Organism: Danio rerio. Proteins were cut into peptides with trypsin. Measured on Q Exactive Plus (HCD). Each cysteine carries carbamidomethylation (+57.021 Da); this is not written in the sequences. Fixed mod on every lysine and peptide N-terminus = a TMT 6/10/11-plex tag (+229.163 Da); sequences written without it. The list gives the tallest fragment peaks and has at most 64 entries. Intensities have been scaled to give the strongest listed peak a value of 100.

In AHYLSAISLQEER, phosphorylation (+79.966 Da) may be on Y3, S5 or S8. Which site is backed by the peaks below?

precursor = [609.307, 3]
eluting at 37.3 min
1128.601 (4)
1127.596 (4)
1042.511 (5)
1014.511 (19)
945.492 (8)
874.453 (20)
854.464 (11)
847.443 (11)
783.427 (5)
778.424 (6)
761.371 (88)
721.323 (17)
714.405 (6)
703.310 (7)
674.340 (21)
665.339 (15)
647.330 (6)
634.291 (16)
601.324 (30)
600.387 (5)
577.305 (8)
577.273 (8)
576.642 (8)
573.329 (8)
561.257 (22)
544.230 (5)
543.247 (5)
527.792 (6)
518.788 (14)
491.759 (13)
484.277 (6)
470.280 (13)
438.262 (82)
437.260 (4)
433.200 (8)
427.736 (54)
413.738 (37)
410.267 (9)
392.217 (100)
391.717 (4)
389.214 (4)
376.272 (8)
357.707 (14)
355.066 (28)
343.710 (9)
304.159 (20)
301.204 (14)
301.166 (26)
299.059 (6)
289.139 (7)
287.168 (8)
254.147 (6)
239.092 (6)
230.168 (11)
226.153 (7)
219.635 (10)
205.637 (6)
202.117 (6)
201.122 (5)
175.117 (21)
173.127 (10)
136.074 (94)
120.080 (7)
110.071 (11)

The site turns out to be S5: AHYLS(+79.97)AISLQEER. b3++ at 301.166, b4++ at 357.707 and b3 at 601.324 will fit S5 but will not fit Y3. The ion evidence from y6 at 761.371, y7 at 874.453 and y8 at 945.492 matches a modified S5 and not a modification on S8.

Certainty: 99%
What each peak is:
H immonium 110.071
Y immonium 136.074
internal-IS-CO 173.127
y1 175.117
internal-IS 201.122
b2++ 219.635
whole tag 230.168
b3++ 301.166
b1 301.204
y2 304.159
b4++ 357.707
b5-H3PO4++ 392.217
a2 410.267
b6-H3PO4++ 427.736
y3 433.200
b2 438.262
b7-H3PO4++ 484.277
b8-H3PO4++ 527.792
y4-H2O 543.247
y4-NH3 544.230
y4 561.257
a3 573.329
precursor-H3PO4+++ 576.642
b3 601.324
y5 674.340
b4 714.405
y6 761.371
b5-H3PO4 783.427
b6-H3PO4 854.464
y7 874.453
y8 945.492
y9-H3PO4 1014.511
y10-H3PO4 1127.596
y10-H3PO4 13C 1128.601